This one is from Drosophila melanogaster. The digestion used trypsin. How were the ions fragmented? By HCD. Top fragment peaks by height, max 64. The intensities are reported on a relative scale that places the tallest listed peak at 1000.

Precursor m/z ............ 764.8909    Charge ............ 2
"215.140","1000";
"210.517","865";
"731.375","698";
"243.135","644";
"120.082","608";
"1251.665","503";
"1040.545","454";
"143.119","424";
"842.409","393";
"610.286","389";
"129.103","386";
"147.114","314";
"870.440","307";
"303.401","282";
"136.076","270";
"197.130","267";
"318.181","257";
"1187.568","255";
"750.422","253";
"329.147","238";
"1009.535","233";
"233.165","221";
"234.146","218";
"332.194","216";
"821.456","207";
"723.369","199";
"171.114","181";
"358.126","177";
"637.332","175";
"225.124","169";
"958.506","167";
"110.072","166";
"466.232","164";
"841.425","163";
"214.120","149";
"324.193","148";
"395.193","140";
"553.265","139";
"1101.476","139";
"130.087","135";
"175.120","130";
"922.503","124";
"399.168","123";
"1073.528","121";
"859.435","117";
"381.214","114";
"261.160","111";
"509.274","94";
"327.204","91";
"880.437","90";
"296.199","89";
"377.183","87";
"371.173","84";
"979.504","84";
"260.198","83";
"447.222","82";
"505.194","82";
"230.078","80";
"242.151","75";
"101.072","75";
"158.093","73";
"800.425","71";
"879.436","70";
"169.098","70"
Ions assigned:
  147.114 y1
  234.146 y2
  731.375 y7
  859.435 y8
  958.506 y9
  1073.528 y10
  1187.568 y11
  243.135 b2
  129.103 y1-18
  130.087 y1-17
  841.425 y8-18
  842.409 y8-17
  225.124 b2-18
  324.193 b3-18
  553.265 b5-18
  215.140 a2
  327.204 LVN internal
  329.147 VND internal
  399.168 PD[Dehydrated]GF internal
  101.072 Imm-Q
  120.082 Imm-F
Peptide candidates:
  ELVNDVQPD[Dehydrated]GFVSK, more likely than not
Measured neutral mass: 1527.767 Da